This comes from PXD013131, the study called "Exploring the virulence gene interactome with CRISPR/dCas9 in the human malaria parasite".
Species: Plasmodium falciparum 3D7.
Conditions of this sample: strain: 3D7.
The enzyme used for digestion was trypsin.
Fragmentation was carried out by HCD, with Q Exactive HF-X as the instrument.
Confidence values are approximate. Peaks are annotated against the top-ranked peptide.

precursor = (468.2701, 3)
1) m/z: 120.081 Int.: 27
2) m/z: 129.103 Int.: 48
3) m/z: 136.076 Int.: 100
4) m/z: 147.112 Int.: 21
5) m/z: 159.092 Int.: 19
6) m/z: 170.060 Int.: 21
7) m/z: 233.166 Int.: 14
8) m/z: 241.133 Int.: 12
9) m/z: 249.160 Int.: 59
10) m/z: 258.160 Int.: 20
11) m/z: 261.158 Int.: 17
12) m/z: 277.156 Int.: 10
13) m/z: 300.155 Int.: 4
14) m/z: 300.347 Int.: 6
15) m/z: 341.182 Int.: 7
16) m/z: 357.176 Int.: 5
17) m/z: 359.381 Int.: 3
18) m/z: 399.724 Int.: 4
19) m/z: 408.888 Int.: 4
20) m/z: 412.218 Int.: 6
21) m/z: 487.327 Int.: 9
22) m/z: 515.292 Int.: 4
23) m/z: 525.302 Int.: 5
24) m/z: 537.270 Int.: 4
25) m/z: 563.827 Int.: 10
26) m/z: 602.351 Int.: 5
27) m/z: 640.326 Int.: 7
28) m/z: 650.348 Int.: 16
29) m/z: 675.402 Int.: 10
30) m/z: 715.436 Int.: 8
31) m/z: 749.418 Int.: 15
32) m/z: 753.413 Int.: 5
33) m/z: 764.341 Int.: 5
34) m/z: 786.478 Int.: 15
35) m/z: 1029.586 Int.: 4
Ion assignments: 129.103: y1-H2O | 136.076: Imm-Y | 147.112: y1 | 249.160: a2 | 261.158: y2 | 277.156: b2 | 300.155: int AID | 341.182: int PDK | 412.218: int PDKA | 487.327: y4 | 515.292: b9²⁺ | 525.302: int PDKAI | 563.827: y10²⁺ | 602.351: y5 | 715.436: y6 | 786.478: y7 | 1029.586: y9
Interpretation: YLPDKAIDLLNK
How sure: confident, 99%
Mods: none | Molecular formula: C65H107N15O19 | Mass error: +1.2 ppm | Explained intensity: 63% | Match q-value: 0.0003 | Organism: Plasmodium falciparum